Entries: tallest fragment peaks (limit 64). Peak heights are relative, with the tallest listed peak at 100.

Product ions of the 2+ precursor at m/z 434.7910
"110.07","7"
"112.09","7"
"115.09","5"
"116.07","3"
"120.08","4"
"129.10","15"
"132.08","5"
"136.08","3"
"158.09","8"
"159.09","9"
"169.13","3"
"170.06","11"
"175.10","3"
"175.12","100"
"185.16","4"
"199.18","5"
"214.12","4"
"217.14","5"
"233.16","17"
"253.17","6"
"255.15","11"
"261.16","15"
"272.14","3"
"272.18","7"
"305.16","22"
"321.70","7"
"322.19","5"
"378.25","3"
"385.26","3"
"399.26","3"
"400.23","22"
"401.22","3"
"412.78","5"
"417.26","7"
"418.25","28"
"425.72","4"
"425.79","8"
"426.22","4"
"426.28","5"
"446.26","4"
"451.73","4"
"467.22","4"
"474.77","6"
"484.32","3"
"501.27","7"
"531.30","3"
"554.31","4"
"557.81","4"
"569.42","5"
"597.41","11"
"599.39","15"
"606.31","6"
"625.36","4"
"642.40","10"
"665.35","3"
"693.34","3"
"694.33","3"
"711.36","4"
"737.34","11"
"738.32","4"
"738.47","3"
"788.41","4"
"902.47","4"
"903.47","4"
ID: IRTILPR
ID confidence: 98%
PTMs: none
Theoretical neutral mass: 867.5654 Da
Mass error: +2.3 ppm
Intensity explained: 37%
Backbone bonds with an ion: 5 of 6
Measured neutral mass: 867.567 Da
Matched peaks:
- 175.12: y(1)
- 272.18: y(2)
- 385.26: y(3)
- 599.39: y(5)
- 378.25: y(6)^2+
- 484.32: b(4)
- 597.41: b(5)
- 158.09: y(1)-17
- 255.15: y(2)-17
- 253.17: b(2)-17
- 569.42: a(5)
- 425.79: p-18^2+
- 426.28: p-17^2+
- 112.09: Imm-R-17

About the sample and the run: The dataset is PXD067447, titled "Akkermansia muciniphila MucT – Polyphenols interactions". Biological source: Akkermansia muciniphila ATCC BAA-835. Experimental condition: strain: MucT (ATCC BAA-835); material: cells; medium: basal medium; treatment: vehicle control; time: 21 h. Digestion protease: trypsin. Acquisition: HCD on Orbitrap Exploris 480.